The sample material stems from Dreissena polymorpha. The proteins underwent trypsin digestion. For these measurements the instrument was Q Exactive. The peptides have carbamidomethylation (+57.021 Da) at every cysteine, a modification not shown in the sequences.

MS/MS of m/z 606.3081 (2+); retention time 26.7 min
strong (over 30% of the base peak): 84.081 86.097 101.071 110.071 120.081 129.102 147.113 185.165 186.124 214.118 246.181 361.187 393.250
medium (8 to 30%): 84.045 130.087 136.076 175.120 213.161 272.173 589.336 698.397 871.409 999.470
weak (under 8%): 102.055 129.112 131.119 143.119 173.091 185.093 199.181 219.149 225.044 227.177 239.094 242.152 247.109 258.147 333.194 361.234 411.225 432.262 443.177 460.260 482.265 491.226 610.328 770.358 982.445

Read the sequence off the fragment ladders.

With a charge of 2+, the precursor at m/z 606.3081 amounts to 1210.602 Da as a neutral molecule.

Series: y; read from: C-terminus; start: water plus a proton (19.018):
y1 147.113: +128.095 = K
y3 411.225: +264.112 = a gap that may be T + Y (this step gives no order)
y4 482.265: +71.040 = A
y5 610.328: +128.063 = Q
y6 770.358: +160.030 = C(+57.02)
y7 871.409: +101.051 = T
y8 999.470: +128.061 = Q
From the final y ion to the full peptide (MH+): 212.14 = a gap that may be L/I + V (this step gives no order)

These singly charged ions give only part of the sequence: {212.14}QTCQA{264.112}K.

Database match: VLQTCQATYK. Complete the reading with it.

212.14: VL, 212.152 by calculation
264.112: TY, 264.111 by calculation
Total: 1210.602 Da calculated, 1210.602 Da from the precursor.

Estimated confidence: 0.99
Fragment annotation:
  147.113 y(1) +K
  411.225 y(3) +TY
  482.265 y(4) +A
  610.328 y(5) +Q
  770.358 y(6) +C
  871.409 y(7) +T
  999.470 y(8) +Q
  213.161 b(2) +VL
  129.102 y(1)-H2O
  130.087 y(1)-NH3
  982.445 y(8)-NH3
  491.226 y(8)-H2O^2
  185.165 a(2)
  84.045 imm Q-NH3
  84.081 imm K-NH3
  86.097 imm L/I
  101.071 imm Q
  136.076 imm Y